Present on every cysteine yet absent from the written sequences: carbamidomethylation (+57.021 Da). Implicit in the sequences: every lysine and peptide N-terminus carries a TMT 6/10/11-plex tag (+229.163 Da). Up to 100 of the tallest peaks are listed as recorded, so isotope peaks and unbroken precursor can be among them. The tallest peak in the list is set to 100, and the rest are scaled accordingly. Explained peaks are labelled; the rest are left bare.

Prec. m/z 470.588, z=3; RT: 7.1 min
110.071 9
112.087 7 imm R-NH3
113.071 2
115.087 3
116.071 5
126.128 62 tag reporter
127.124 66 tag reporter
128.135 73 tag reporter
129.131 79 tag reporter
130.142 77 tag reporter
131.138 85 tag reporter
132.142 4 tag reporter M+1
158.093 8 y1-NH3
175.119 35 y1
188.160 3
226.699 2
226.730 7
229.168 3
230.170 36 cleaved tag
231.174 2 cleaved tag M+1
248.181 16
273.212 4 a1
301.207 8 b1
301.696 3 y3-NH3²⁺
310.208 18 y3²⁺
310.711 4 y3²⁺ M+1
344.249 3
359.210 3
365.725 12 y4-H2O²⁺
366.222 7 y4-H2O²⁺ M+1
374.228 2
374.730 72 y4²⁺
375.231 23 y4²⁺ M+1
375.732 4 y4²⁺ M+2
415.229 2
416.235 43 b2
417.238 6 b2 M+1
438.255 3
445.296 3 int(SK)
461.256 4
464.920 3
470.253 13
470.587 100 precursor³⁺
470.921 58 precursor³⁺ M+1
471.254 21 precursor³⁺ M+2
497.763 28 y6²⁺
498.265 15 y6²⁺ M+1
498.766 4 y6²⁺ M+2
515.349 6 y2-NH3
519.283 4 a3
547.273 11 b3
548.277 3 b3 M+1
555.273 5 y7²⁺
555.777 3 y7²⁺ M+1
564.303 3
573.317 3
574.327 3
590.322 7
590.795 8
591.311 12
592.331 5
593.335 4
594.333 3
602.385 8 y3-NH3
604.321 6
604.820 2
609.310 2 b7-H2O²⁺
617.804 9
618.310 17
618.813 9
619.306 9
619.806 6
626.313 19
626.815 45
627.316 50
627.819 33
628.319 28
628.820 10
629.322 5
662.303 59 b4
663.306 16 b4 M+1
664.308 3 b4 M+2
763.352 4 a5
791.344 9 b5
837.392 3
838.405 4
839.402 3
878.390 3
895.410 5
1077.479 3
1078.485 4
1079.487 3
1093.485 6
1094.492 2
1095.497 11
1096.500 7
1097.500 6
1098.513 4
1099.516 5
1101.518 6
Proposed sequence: ADMDESKR - 90%
Matched intensity: 71%
Backbone bonds with an ion: 6 of 7
Precursor neutral mass: 1408.742 Da

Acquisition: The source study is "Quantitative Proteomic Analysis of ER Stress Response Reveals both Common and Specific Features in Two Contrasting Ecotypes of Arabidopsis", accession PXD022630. This sample is of Arabidopsis thaliana origin. Experimental condition: material: whole seedlings. The digest was prepared with trypsin. The instrument was Q Exactive, and the fragmentation method was HCD.